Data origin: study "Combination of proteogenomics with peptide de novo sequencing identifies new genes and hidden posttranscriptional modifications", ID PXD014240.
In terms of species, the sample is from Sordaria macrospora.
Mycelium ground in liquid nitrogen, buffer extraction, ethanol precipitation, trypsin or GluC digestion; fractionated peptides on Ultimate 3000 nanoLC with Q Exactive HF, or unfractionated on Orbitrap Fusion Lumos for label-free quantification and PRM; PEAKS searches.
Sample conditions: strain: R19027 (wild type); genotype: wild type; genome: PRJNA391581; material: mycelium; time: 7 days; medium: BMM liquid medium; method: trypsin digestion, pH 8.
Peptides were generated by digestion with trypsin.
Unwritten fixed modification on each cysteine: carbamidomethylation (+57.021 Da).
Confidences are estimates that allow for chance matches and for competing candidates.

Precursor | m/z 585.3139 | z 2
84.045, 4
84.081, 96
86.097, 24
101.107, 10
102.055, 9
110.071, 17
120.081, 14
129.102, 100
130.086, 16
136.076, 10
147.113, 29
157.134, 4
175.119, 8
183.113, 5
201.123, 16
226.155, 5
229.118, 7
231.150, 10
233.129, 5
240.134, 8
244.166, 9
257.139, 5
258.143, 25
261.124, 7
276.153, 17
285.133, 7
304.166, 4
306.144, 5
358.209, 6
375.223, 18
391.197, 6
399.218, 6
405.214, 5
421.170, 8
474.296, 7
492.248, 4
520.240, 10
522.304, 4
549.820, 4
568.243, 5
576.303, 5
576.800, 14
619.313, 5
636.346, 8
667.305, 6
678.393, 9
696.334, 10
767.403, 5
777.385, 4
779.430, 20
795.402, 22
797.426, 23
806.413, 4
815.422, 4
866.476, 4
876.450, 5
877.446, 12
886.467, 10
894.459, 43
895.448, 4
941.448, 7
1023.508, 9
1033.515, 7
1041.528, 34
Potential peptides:
1. KFDTGFVVEK (99%)
Mods: none
Molecular formula: C55H84N12O16
Precursor error: +0.4 ppm
Explained intensity: 72%
Observed mass: 1168.613 Da
Residues whose order the peaks leave open: F2-D3, G5-F6
Fragment matches: 84.045 (imm(E-18)), 84.081 (imm(K-17)), 101.107 (a1), 102.055 (imm(E)), 120.081 (imm(F)), 129.102 (y1-18), 130.086 (y1-17), 147.113 (y1), 201.123 (int(VE-28)), 229.118 (int(VE)), 258.143 (y2-18), 276.153 (y2), 304.166 (int(GFV)), 306.144 (int(TGF)), 375.223 (y3), 391.197 (b3), 405.214 (int(TGFV)), 421.170 (int(FDTG)), 474.296 (y4), 492.248 (b4), 576.303 (p-18^2), 576.800 (p-17^2), 678.393 (y6), 696.334 (b6), 767.403 (a7), 777.385 (b7-18), 779.430 (y7), 795.402 (b7), 866.476 (a8), 876.450 (b8-18), 877.446 (b8-17), 894.459 (b8), 1023.508 (b9), 1041.528 (y9)